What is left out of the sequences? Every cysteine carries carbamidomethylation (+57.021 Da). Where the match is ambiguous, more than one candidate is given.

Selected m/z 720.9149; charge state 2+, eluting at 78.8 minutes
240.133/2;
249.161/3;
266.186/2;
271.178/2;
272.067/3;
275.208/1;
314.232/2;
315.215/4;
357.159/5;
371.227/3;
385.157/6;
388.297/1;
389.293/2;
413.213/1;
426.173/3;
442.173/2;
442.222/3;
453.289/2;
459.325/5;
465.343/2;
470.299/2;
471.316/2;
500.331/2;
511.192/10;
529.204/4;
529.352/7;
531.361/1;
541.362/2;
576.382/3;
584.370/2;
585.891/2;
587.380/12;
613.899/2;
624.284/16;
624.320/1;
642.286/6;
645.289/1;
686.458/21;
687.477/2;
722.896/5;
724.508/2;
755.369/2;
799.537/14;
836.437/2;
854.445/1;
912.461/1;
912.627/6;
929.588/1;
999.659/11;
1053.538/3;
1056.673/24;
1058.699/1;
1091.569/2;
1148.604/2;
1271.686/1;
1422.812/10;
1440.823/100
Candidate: LKPETMPGGAALKK
Certainty: high, 90%
Mods: none
Chemical formula: C64H113N17O18S
Mass error: -1.2 ppm
Share of listed intensity explained: 38%
Cleavages seen: 5 of 13
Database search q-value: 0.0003
Order not shown by the fragments: L1-M6, P7-G8, G9-A10
Marked peaks: y2 at 275.208; y8^2+ at 371.227; y3 at 388.297; y4 at 459.325; y6 at 587.380; b8-H2O at 836.437; b8 at 854.445; b11 at 1053.538; b12-H2O at 1148.604; precursor at 1440.823

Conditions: organism=Flavobacterium johnsoniae. Sample details: medium: CYE medium. enzyme=trypsin. MS used: timsTOF Pro.